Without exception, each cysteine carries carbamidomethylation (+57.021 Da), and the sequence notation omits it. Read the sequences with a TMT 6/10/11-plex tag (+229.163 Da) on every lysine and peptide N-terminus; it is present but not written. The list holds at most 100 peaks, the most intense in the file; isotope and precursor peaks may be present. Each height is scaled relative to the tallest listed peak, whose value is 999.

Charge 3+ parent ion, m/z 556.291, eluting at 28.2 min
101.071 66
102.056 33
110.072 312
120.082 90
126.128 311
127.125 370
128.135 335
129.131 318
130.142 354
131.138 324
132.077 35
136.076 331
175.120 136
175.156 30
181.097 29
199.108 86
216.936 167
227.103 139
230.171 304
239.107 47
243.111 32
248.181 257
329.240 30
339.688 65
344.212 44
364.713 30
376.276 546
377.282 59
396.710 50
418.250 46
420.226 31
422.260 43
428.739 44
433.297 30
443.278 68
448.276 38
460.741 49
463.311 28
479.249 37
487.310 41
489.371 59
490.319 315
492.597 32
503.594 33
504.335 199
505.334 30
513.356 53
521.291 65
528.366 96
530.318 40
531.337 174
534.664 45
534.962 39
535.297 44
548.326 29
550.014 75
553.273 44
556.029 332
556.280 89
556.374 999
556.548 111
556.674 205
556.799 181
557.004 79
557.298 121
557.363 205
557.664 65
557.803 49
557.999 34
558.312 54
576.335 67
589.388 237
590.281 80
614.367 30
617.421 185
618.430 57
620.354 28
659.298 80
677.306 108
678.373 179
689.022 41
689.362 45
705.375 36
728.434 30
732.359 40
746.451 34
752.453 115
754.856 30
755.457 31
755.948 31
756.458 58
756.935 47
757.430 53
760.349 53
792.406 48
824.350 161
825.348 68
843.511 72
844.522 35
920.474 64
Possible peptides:
  NMDSM[Oxidation]PELQK, secure, 99%
Formula: C64[13C]8H121N15[15N]2O23S2; Share of listed intensity explained: 37%; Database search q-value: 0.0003; From protein: Regulator of nonsense transcripts 1 (Upf1, A0A0U1RS25); Taxon: Rattus norvegicus
Identified fragments: 101.07 = immonium Q, 102.06 = immonium E, 126.13 = tag reporter, 127.13 = tag reporter, 128.14 = tag reporter, 129.13 = tag reporter, 130.14 = tag reporter, 131.14 = tag reporter, 230.17 = cleaved tag, 344.21 = b_1, 376.28 = y_1, 377.28 = y_1 13C, 422.26 = y_5(2+), 487.31 = y_2-17, 504.34 = y_2, 505.33 = y_2 13C, 590.28 = b_3, 617.42 = y_3, 618.43 = y_3 13C, 659.30 = b_4-18, 677.31 = b_4, 746.45 = y_4, 760.35 = b_5-64, 824.35 = b_5, 825.35 = b_5 13C, 843.51 = y_5

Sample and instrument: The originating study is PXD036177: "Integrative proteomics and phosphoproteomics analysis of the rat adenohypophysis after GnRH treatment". Biological source: Rattus norvegicus. The sample: material: adenohypophysis; multiplexed conditions: negative control and GnRH (gonadorelin) treated. Digestion: trypsin. Acquired on Q Exactive HF with HCD.